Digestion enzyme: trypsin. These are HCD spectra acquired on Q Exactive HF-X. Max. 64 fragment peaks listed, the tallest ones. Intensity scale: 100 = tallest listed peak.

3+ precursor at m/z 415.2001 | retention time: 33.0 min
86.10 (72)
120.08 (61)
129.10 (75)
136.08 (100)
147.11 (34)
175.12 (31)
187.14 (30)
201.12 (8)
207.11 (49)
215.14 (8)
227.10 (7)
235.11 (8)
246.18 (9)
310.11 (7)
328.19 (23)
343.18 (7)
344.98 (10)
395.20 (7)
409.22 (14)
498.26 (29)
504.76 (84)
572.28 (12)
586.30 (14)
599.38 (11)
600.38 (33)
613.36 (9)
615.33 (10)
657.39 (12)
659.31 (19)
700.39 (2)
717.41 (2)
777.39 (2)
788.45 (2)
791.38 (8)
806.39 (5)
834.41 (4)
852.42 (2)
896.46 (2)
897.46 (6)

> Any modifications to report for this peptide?
Nope.

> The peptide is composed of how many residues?
Length: 10 residues.

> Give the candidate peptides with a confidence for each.
KGDHFSYFSR
Certainty: near certain, 99%

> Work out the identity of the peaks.
- imm. Y, 136.08
- imm. F, 120.08
- y1, 175.12
- y5, 659.31
- y3, 409.22
- y4, 572.28
- internal GDH, 310.11
- y6, 806.39

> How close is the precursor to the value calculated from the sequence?
Error +0.2 ppm vs. calculated m/z 415.2000.

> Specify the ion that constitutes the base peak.
Ion imm. Y is the peak at m/z 136.08: the immonium ion of tyrosine.

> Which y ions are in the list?
y1, y3, y4, y5 and y6.

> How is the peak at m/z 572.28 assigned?
The peak at m/z 572.28 is assigned to y4, which represents the last 4 residues (YFSR), charge 1+.